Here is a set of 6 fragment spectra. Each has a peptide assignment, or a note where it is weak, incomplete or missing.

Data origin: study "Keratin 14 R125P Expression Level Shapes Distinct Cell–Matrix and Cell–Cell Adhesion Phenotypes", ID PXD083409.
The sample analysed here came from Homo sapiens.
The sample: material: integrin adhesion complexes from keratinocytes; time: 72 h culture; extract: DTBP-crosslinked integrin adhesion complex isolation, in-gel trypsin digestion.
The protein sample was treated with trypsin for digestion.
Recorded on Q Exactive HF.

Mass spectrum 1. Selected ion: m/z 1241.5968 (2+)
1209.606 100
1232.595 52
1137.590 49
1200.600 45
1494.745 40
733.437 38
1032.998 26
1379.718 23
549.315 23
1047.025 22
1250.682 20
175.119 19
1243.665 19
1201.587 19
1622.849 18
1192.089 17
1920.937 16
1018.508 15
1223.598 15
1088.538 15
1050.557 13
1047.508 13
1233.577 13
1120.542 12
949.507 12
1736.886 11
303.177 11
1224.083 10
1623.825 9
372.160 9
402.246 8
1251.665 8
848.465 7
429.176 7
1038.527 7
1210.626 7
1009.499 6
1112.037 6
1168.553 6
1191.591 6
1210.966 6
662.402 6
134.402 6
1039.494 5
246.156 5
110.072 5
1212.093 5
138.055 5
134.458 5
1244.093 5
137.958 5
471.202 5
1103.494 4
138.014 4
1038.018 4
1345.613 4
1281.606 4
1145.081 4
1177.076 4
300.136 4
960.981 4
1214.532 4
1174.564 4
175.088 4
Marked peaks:
y1: 175.119
int. PW[+15.9949]: 300.136
y2: 303.177
b3-18: 372.160
y3: 402.246
b4-18: 429.176
int. GPW[+15.9949]N: 471.202
y4: 549.315
y5: 662.402
y6: 733.437
y7: 848.465
y8: 949.507
y16-18^2: 960.981
y17-18^2: 1009.499
y17^2: 1018.508
y18-18^2: 1038.018
y18-18^2 M+1: 1038.527
y18^2: 1047.025
y9: 1050.557
y19-64^2: 1088.538
b9: 1103.494
y19^2: 1120.542
y10: 1137.590
y20-64^2: 1145.081
y20^2: 1177.076
parent-64^2: 1209.606
parent-18^2: 1232.595
y11: 1250.682
b11-64: 1281.606
b11: 1345.613
y12: 1379.718
y13: 1494.745
y14: 1622.849
y15: 1736.886
y16-18: 1920.937
Top hit: ELM[+15.9949]GPW[+15.9949]NKDEISTTDAIFVQR (0.65); ELM[+15.9949]GP[+15.9949]WNKDEISTTDAIFVQR (0.10)
The fragments leave the site open.

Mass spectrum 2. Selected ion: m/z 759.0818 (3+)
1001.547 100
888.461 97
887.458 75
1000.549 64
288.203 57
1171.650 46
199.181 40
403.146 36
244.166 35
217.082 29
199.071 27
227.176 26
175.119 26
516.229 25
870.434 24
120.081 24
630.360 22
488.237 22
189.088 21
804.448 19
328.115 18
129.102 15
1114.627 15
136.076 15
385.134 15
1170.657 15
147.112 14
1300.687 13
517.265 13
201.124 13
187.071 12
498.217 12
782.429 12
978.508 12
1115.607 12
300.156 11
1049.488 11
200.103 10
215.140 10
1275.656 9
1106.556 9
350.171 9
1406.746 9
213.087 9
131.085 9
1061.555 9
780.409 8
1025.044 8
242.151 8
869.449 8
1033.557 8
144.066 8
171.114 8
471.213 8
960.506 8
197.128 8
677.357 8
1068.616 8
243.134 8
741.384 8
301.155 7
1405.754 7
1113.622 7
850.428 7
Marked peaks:
imm(F): 120.081
y1-18: 129.102
y1: 147.112
a2: 199.181
b2: 227.176
y2: 244.166
y7: 804.448
b9-18: 887.458
y20^2: 1025.044
a11: 1033.557
b11: 1061.555
y10: 1115.607
b13: 1275.656
Top hit: LLEAQIASGGVVDPVNSVFLPK, carrying a sodium ion in place of a proton (+21.982 Da) at an undetermined site (0.40)

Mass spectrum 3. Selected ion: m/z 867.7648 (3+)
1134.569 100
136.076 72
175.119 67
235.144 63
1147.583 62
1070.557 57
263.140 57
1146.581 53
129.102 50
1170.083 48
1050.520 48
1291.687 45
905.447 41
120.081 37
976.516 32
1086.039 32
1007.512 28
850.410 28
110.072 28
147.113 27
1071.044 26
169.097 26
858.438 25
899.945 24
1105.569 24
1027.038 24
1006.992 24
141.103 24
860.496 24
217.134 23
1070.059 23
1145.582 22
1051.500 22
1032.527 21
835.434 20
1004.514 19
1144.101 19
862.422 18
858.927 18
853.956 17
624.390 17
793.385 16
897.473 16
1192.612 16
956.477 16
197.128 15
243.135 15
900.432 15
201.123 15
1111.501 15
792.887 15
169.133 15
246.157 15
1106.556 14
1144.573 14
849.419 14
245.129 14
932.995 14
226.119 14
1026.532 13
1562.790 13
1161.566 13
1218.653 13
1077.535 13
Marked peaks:
imm(Y): 136.076
y1: 175.119
a2: 235.144
b2-18: 245.129
b2: 263.140
y15^2: 850.410
y8: 860.496
y16^2: 899.945
y17^2: 956.477
y18^2: 1006.992
y19^2: 1050.520
y20-17^2: 1077.535
y20^2: 1086.039
y21^2: 1134.569
y22-17^2: 1161.566
y22^2: 1170.083
y14: 1562.790
Top hit: VYAPASTLVDQPYANEGTVVVTER with a sodium ion in place of a proton (+21.982 Da); the site is not settled (0.40)

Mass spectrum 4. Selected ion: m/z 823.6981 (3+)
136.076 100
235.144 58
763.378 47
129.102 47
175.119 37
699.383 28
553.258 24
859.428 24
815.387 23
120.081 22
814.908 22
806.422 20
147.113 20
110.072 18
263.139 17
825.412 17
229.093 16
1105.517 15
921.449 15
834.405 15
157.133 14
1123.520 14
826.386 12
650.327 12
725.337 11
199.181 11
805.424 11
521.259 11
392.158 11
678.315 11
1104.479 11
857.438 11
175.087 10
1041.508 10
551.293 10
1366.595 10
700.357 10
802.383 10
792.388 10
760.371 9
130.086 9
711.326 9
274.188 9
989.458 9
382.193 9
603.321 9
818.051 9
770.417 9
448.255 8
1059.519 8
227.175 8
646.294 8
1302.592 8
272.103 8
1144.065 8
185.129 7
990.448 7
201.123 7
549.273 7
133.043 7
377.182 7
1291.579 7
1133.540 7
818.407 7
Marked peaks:
imm(F): 120.081
imm(Y): 136.076
y1: 175.119
int. NN: 229.093
a2: 235.144
b2: 263.139
b3: 377.182
y6^2: 382.193
int. NNY: 392.158
y4: 551.293
y9-18^2: 553.258
y11-18^2: 646.294
y6-64: 699.383
y6: 763.378
y7-64: 770.417
y8: 921.449
y9-64: 1059.519
y9-18: 1105.517
y9: 1123.520
y11-18: 1291.579
y12: 1366.595
Top hit: YVNNYTNSFGGEW[+15.9949]SAPDTM[+15.9949]KR (0.35)

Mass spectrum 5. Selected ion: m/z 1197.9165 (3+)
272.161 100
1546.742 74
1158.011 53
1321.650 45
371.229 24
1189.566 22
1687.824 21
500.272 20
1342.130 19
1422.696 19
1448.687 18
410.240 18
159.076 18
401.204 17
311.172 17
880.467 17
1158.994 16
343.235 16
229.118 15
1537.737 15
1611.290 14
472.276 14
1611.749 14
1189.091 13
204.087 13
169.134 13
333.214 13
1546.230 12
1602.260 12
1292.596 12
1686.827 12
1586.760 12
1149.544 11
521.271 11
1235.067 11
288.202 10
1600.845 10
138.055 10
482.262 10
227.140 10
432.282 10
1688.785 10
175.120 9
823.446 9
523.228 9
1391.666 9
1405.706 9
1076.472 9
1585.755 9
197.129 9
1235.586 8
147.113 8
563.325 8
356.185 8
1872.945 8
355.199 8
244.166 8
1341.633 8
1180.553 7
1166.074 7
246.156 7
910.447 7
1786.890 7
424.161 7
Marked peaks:
y1: 147.113
b2: 159.076
int. PV-28: 169.134
int. PV: 197.129
int. VE: 229.118
a3: 244.166
b3: 272.161
int. PVN: 311.172
y3: 333.214
a4: 343.235
b4: 371.229
int. PVNV: 410.240
y4: 432.282
a5: 472.276
b5-18: 482.262
b5: 500.272
y5: 563.325
y7: 823.446
y8: 880.467
y23^2: 1235.067
y24^2: 1292.596
y12: 1321.650
y25^2: 1342.130
y26^2: 1391.666
y13: 1422.696
y27^2: 1448.687
y29-18^2: 1537.737
y29^2: 1546.742
y14: 1585.755
y14 M+1: 1586.760
y30-18^2: 1602.260
y15: 1686.827
b17-18: 1687.824
b17-17: 1688.785
Top hit: TGLVEPVNVVDN[+0.9840]GDGTHTVTYTPSQEGPYMVSVK (0.55)

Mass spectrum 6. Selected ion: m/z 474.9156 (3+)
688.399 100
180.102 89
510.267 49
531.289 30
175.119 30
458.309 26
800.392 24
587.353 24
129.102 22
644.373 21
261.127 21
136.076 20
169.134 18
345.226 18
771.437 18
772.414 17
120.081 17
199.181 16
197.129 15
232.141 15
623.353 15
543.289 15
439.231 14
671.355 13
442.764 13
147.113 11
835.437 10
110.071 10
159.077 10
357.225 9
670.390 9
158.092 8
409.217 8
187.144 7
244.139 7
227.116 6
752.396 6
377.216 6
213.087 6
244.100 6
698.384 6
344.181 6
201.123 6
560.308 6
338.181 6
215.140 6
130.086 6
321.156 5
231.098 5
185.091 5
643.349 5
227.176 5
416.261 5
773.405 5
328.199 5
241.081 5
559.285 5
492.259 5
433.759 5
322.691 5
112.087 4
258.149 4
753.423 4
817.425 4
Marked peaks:
imm(R-17): 112.087
imm(Y): 136.076
y1-17: 158.092
y1: 175.119
b2-17: 227.116
b2: 244.139
y2-17: 321.156
y2: 338.181
b3: 357.225
y3: 439.231
y4-18: 492.259
y4: 510.267
b4: 543.289
y5: 623.353
a5: 643.349
b5: 671.355
y6: 752.396
b6: 800.392
Top hit: SRLE[+57.0215]QEIATYR (0.75)